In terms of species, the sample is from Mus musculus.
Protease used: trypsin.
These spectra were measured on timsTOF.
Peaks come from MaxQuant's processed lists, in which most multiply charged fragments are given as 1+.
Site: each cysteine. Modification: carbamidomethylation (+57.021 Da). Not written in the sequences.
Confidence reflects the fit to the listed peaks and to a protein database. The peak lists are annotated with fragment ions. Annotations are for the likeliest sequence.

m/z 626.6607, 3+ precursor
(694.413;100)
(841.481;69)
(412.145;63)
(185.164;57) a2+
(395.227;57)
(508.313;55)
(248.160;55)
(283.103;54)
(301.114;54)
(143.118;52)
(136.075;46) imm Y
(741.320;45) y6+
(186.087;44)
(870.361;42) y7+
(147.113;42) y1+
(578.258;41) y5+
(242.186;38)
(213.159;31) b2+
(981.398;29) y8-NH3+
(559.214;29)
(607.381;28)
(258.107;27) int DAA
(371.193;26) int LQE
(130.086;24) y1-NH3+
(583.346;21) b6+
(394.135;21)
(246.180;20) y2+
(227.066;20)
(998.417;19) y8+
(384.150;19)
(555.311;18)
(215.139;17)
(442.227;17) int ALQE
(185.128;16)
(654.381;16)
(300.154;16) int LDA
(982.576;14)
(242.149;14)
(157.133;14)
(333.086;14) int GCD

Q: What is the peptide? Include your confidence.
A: LVLDAALALQEYGCDVK (prob. 99%)

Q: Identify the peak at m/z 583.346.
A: Ion b6+ is the peak at m/z 583.346: the first 6 residues (LVLDAA), charge 1+.

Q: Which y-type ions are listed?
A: y1, y2, y5, y6, y7 and y8.